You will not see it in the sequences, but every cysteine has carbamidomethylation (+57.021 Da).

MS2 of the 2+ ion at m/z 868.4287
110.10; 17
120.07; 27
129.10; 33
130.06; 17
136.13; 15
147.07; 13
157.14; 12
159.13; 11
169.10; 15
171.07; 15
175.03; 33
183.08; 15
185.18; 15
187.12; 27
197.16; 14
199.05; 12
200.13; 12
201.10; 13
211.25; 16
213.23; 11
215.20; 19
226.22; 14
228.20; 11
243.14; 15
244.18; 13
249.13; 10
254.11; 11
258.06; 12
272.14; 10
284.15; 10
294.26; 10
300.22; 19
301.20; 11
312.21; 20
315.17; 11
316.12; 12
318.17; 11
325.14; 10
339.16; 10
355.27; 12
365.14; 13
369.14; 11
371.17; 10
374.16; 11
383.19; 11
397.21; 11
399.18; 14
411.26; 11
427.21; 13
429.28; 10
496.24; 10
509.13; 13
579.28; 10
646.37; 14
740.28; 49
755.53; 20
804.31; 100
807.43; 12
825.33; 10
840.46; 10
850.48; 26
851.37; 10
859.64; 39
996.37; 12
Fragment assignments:
175.03,y1
996.37,y8
199.05,b2
312.21,b3
411.26,b4
740.28,b7
157.14,y1-H2O
371.17,y3-NH3
294.26,b3-H2O
171.07,a2
284.15,a3
383.19,a4
859.64,precursor-H2O^2
120.07,immonium F
First choice: TPIVVN(+0.98)DCPGFFVNR
Estimated confidence: 35%
Precursor neutral mass: 1734.843 Da

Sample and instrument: Enzymatic digestion was performed using trypsin. The data come from Orbitrap Fusion Lumos. MS2 resolution: low (0.5 m/z tolerance).